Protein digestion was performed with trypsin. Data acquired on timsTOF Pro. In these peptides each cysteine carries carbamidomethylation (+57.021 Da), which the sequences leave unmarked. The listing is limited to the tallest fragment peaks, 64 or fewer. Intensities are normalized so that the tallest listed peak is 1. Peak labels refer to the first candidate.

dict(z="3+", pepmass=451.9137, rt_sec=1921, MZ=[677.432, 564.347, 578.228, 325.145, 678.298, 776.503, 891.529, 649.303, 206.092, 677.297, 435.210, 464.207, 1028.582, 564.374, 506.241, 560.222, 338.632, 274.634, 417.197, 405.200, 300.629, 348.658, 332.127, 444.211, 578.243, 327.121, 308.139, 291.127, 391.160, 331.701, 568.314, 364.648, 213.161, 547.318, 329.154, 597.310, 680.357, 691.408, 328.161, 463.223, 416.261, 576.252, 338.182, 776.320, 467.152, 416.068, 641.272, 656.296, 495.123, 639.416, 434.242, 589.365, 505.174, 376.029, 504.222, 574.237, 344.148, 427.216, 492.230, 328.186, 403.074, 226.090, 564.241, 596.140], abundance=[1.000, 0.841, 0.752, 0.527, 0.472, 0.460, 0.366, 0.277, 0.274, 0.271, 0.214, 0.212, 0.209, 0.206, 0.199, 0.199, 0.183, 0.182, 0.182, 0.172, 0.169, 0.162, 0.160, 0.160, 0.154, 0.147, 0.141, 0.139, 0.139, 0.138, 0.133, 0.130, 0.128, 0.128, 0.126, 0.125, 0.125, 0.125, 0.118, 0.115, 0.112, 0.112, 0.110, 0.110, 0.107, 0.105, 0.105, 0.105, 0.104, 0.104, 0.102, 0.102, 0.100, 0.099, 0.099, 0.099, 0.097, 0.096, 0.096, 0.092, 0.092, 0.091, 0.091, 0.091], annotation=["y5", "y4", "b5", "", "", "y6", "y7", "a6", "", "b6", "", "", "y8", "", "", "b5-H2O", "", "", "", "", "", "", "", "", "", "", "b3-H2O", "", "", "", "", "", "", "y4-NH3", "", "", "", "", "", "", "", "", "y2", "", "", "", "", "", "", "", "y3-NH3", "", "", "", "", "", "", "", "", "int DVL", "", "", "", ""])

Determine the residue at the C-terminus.
Arginine, written R.

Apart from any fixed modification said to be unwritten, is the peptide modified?
No, none.

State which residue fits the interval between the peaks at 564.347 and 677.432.
Gap 113.085: leucine or isoleucine (L/I), residue mass 113.084.

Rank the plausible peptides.
  TSHHDVLLLYR, 99%

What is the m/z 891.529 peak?
m/z 891.529 is identified as y7, representing the last 7 residues (DVLLLYR), charge 1+.

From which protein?
Ependymin-2-like (epdl1, A0A8D0A583, Sander lucioperca), residues 68 to 78.

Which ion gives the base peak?
What appears at m/z 677.432 is y5, namely the last 5 residues (LLLYR), charge 1+.